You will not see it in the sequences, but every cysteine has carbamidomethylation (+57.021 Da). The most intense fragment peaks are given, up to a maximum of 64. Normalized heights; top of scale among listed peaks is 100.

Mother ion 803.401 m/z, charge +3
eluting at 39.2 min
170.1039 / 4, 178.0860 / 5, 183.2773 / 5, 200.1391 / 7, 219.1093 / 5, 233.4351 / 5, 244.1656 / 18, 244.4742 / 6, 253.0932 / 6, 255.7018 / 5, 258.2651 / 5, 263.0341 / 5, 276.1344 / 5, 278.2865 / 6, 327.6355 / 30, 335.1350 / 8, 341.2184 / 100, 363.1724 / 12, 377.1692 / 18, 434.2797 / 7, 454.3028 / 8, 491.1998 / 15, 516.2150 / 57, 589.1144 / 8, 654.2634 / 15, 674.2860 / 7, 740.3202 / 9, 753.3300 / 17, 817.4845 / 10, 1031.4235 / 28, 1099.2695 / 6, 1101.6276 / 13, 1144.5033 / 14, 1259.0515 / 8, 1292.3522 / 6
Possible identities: {"HDTHYVYDIYGNLTYVIPPK": 0.99}
PTMs: none | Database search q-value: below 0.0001 | Order not fixed by the main ion series: H1-D2, T3-H4, Y7-D8, G11-L13, T14-V16, P19-K20
Assignments: 244.1656 (y2), 341.2184 (y3), 454.3028 (y4), 817.4845 (y7), 1101.6276 (y10), 253.0932 (b2), 491.1998 (b4), 654.2634 (b5), 327.6355 (b5++), 753.3300 (b6), 377.1692 (b6++), 1031.4235 (b8), 516.2150 (b8++), 1144.5033 (b9), 335.1350 (internal YGN)

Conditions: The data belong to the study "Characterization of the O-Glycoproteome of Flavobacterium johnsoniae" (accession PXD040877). In terms of species, the sample is from Flavobacterium johnsoniae UW101. Sample details: strain: UW101; extract: SDS-PAGE gel bands, trypsin digest. The enzyme used for digestion was trypsin. The instrument used was Orbitrap Fusion Lumos.